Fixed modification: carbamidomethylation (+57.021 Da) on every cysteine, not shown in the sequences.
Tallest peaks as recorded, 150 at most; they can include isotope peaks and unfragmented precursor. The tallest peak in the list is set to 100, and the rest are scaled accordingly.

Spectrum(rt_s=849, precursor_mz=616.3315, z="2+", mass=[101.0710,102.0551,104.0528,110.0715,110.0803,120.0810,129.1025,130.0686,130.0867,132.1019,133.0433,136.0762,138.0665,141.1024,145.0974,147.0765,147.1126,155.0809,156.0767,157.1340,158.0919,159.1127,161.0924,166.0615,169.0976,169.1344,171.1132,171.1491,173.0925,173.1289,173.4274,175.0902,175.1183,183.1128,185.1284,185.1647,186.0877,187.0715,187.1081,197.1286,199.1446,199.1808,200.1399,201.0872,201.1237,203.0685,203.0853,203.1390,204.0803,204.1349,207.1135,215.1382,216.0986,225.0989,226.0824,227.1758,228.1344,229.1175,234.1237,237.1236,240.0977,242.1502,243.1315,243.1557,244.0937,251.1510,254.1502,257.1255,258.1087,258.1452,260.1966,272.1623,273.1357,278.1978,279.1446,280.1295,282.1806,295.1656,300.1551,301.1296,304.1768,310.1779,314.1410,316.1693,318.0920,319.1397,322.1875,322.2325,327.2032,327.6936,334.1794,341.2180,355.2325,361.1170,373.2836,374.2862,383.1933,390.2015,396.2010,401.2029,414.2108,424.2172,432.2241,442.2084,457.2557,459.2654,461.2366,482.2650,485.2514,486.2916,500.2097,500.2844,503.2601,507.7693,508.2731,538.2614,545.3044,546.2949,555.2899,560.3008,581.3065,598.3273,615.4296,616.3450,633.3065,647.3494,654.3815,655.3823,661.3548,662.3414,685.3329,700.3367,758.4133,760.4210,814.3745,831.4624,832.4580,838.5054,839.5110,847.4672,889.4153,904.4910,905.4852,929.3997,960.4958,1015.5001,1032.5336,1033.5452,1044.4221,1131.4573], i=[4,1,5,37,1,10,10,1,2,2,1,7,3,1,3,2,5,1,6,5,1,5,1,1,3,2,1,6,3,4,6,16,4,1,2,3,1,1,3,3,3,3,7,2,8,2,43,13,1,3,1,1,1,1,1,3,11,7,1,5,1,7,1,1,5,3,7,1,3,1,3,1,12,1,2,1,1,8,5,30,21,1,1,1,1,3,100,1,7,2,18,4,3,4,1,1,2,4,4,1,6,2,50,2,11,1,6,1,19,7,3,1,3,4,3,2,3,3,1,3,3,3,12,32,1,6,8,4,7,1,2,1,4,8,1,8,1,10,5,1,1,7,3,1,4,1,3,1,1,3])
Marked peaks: 102.0551 -> imm(E), 129.1025 -> y1-H2O, 130.0867 -> y1-NH3, 145.0974 -> a2, 147.1126 -> y1, 155.0809 -> b2-H2O, 173.0925 -> b2, 187.1081 -> y2-NH3, 204.1349 -> y2, 254.1502 -> b3-H2O, 272.1623 -> b3, 383.1933 -> b4-H2O, 390.2015 -> y4, 401.2029 -> b4, 461.2366 -> y5, 560.3008 -> y6, 661.3548 -> y7, 760.4210 -> y8, 831.4624 -> y9, 960.4958 -> y10
Leading candidate: ATVEAVTVAGEGK
Est. probability: 90%
Bond coverage: 10 of 12
From protein: DM2 domain-containing protein (At1g31760, A0A178W7A8)
Protein positions: 19-31
Observed mass: 1230.648 Da
Cleavage: one end was not made by the enzyme

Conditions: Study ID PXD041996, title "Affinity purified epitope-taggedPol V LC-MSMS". Organism of origin: Arabidopsis thaliana. Conditions of this sample: strain: T87 cell line; material: cultured cells; genotype: stably expressing 3xFLAG-10xHis-NRPE1 and GFP; extract: anti-FLAG affinity purified Pol V complex; medium: JPL3 medium. Protease: trypsin. Fragmentation was carried out by HCD, with Q Exactive as the instrument.